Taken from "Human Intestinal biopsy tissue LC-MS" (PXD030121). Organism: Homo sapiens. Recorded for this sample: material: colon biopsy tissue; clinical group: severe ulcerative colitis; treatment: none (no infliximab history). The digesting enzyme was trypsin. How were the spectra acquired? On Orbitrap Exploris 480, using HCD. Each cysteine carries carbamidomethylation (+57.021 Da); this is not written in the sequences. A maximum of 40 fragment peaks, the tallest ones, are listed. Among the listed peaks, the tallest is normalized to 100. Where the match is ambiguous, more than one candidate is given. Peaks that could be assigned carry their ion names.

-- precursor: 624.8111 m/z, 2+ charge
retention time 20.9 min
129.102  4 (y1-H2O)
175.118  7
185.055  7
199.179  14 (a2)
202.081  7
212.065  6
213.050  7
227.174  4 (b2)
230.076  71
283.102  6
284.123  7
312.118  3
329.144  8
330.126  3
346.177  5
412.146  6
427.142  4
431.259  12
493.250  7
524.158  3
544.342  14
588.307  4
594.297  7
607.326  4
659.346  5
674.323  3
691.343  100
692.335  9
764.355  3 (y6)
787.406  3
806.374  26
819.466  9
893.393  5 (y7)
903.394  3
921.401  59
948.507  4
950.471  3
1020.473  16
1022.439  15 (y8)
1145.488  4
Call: LIEECTDLQK
Match probability: 0.90
Modified residues: only the fixed ones; Precursor mass error: +0.7 ppm; Matched intensity: 9%; Bond coverage: 3 of 9; Protein: 2'-5'-oligoadenylate synthase 1 (OAS1, P00973); Species: Homo sapiens; Residues the ladder does not order: C5-K10
Apparently also in the isolation window: DNVDDPTGNFR (2+, m/z 625.27): y1 175.118, b2 230.076, b3 329.144, y4 493.250, y5 594.297, y7 806.374, y8 921.401, y9 1020.473